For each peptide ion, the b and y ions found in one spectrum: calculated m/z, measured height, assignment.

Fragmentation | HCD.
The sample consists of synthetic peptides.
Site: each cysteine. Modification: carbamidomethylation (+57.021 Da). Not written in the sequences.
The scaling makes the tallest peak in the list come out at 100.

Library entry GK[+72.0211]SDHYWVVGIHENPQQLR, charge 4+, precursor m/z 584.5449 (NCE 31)
175.119; 100 (y(1))
258.145; 76 (b(2))
288.203; 15 (y(2))
321.190; 15 (y(5)^2)
416.262; 19 (y(3))
442.733; 8 (y(7)^2)
460.204; 21 (b(4))
473.706; 14 (b(7)^2)
511.262; 49 (y(8)^2)
565.602; 9 (b(14)^3)
596.315; 56 (y(10)^2)
597.263; 24 (b(5))
601.285; 21 (b(10)^2)
625.992; 5 (y(15)^3)
641.373; 68 (y(5))
645.849; 56 (y(11)^2)
683.326; 7 (b(17)^3)
693.345; 26 (y(17)^3)
695.383; 20 (y(12)^2)
726.357; 3 (b(12)^2)
755.416; 36 (y(6))
760.326; 33 (b(6))
788.423; 10 (y(13)^2)
790.878; 7 (b(13)^2)
869.955; 15 (y(14)^2)
884.458; 51 (y(7))
946.405; 28 (b(7))
1021.517; 8 (y(8))
1039.514; 2 (y(17)^2)
1045.474; 6 (b(8))
1191.623; 2 (y(10))

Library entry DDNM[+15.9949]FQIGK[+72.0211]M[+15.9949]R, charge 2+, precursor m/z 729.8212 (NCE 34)
175.119; 80 (y(1))
231.061; 12 (b(2))
322.154; 21 (y(2))
345.104; 46 (b(3))
492.139; 55 (b(4))
522.270; 10 (y(3))
579.292; 100 (y(4))
639.208; 7 (b(5))
692.376; 66 (y(5))
820.435; 54 (y(6))
967.503; 34 (y(7))

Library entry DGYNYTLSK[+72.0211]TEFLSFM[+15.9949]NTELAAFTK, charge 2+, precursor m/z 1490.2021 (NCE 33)
147.113; 100 (y(1))
248.160; 69 (y(2))
395.229; 81 (y(3))
466.266; 87 (y(4))
537.303; 95 (y(5))
613.225; 45 (b(5))
650.387; 49 (y(6))
1288.624; 48 (y(11))

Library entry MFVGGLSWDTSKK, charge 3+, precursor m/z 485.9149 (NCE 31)
138.108; 1 (y(2)^2)
147.113; 35 (y(1))
181.624; 1 (y(3)^2)
232.147; 3 (y(4)^2)
275.208; 16 (y(2))
279.116; 73 (b(2))
289.661; 2 (y(5)^2)
362.240; 13 (y(3))
378.185; 7 (b(3))
382.701; 6 (y(6)^2)
426.217; 25 (y(7)^2)
435.206; 2 (b(4))
463.287; 33 (y(4))
482.759; 7 (y(8)^2)
492.228; 8 (b(5))
511.269; 17 (y(9)^2)
539.780; 83 (y(10)^2)
578.314; 58 (y(5))
589.314; 71 (y(11)^2)
605.312; 2 (b(6))
655.316; 1 (b(12)^2)
662.848; 30 (y(12)^2)
692.344; 1 (b(7))
764.394; 57 (y(6))
851.426; 100 (y(7))
964.510; 8 (y(8))
1021.531; 14 (y(9))
1078.553; 83 (y(10))
1177.621; 2 (y(11))

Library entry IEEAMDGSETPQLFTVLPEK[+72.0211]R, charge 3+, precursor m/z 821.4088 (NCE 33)
175.119; 21 (y(1))
243.134; 19 (b(2))
301.169; 15 (y(4)^2)
372.177; 10 (b(3))
375.235; 23 (y(2))
443.214; 9 (b(4))
504.278; 6 (y(3))
601.330; 100 (y(4))
689.281; 3 (b(6))
700.401; 4 (y(11)^2)
714.414; 50 (y(5))
813.483; 22 (y(6))
914.531; 41 (y(7))
962.377; 4 (b(9))
1061.599; 32 (y(8))
1063.425; 12 (b(10))
1174.683; 10 (y(9))
1288.536; 8 (b(12))
1399.794; 7 (y(11))
1401.620; 4 (b(13))

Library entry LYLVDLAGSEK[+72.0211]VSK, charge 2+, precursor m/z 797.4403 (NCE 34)
147.113; 10 (y(1))
234.145; 13 (y(2))
277.155; 100 (b(2))
333.213; 10 (y(3))
390.239; 36 (b(3))
489.307; 3 (b(4))
533.329; 14 (y(4))
604.334; 6 (b(5))
662.372; 5 (y(5))
749.404; 9 (y(6))
806.425; 51 (y(7))
877.463; 49 (y(8))
990.547; 26 (y(9))
1105.573; 55 (y(10))
1204.642; 34 (y(11))
1317.726; 19 (y(12))

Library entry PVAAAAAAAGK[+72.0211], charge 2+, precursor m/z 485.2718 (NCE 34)
197.128; 8 (b(2))
276.155; 16 (y(2))
339.203; 4 (b(4))
410.240; 23 (b(5))
481.277; 9 (b(6))
489.267; 32 (y(5))
560.304; 100 (y(6))
694.388; 3 (b(9))

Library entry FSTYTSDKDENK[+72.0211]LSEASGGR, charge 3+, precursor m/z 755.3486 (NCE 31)
175.119; 18 (y(1))
188.601; 2 (y(4)^2)
232.140; 2 (y(2))
288.640; 3 (y(6)^2)
289.162; 4 (y(3))
336.155; 15 (b(3))
376.194; 32 (y(4))
447.231; 28 (y(5))
488.757; 4 (y(9)^2)
499.219; 2 (b(4))
545.778; 7 (y(10)^2)
576.274; 19 (y(6))
600.266; 1 (b(5))
663.306; 100 (y(7))
687.298; 3 (b(6))
731.860; 11 (y(13)^2)
744.828; 3 (b(12)^2)
776.390; 53 (y(8))
789.374; 4 (y(14)^2)
802.325; 3 (b(7))
832.890; 9 (y(15)^2)
883.414; 12 (y(16)^2)
930.420; 1 (b(8))
964.945; 15 (y(17)^2)
976.506; 8 (y(9))
1015.469; 11 (y(18)^2)
1045.447; 1 (b(9))
1058.985; 2 (y(19)^2)
1174.490; 4 (b(10))
1288.533; 6 (b(11))

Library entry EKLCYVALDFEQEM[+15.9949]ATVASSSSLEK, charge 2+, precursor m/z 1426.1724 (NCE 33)
147.113; 13 (y(1))
258.145; 32 (b(2))
276.155; 22 (y(2))
371.229; 7 (b(3))
389.239; 20 (y(3))
476.271; 30 (y(4))
563.304; 24 (y(5))
650.336; 54 (y(6))
737.368; 94 (y(7))
808.405; 100 (y(8))
1239.608; 46 (b(10))
1368.650; 28 (b(11))
1496.709; 24 (b(12))
1625.752; 27 (b(13))
1772.787; 22 (b(14))

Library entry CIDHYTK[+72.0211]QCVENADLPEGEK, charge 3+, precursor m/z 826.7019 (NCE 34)
147.113; 14 (y(1))
333.177; 18 (y(3))
462.219; 4 (y(4))
559.272; 100 (y(5))
672.356; 31 (y(6))
787.383; 28 (y(7))
844.893; 14 (y(14)^2)
858.420; 17 (y(8))
972.463; 31 (y(9))
1101.506; 38 (y(10))
1200.574; 8 (y(11))

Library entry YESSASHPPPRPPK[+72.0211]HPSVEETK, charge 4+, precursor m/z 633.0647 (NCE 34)
147.113; 10 (y(1))
248.160; 18 (y(2))
293.113; 20 (b(2))
377.203; 2 (y(3))
380.145; 2 (b(3))
395.203; 6 (y(7)^2)
478.709; 2 (b(9)^2)
506.246; 4 (y(4))
525.283; 1 (y(13)^3)
557.634; 5 (y(14)^3)
589.984; 11 (y(15)^3)
605.314; 1 (y(5))
612.317; 1 (y(10)^2)
635.671; 4 (y(16)^3)
660.843; 2 (y(11)^2)
664.681; 3 (y(17)^3)
675.338; 1 (b(18)^3)
688.360; 2 (y(18)^3)
692.346; 4 (y(6))
717.371; 5 (y(19)^3)
746.382; 37 (y(20)^3)
762.305; 2 (b(7))
787.420; 9 (y(13)^2)
789.396; 26 (y(21)^3)
789.399; 26 (y(7))
802.397; 2 (b(14)^2)
835.947; 28 (y(14)^2)
870.926; 2 (b(15)^2)
884.473; 100 (y(15)^2)
926.458; 1 (y(8))
953.003; 4 (y(16)^2)
996.518; 5 (y(17)^2)
1032.037; 1 (y(18)^2)
1320.679; 4 (y(11))
1573.833; 2 (y(13))
1670.886; 1 (y(14))